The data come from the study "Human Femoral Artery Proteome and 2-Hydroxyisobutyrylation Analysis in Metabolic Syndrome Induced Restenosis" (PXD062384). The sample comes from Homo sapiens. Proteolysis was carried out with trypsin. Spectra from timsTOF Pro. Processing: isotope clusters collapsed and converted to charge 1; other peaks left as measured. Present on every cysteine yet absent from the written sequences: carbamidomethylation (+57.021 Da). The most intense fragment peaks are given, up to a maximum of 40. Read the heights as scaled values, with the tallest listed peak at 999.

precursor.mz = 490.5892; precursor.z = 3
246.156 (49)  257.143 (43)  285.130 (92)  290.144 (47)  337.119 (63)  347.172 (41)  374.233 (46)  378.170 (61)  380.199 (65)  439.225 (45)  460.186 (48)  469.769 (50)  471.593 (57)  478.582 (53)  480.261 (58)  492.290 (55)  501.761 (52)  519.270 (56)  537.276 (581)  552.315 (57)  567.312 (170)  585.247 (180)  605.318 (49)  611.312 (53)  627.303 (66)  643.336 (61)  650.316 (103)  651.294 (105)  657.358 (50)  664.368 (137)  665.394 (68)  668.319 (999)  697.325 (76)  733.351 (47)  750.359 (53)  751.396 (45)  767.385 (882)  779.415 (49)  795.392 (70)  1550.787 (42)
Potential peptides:
1. HFVIDGHPVSFSK (high, 90%)
Molecular formula: C69H100N18O18 | Theoretical neutral mass: 1468.7463 Da | Bonds covered: 4 of 12 | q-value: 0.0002 | Order not shown by the fragments: H1-F2, V3-H7, S10-K13
Fragment assignments:
257.143,a2
285.130,b2
501.761,b9++
567.312,y5
664.368,y6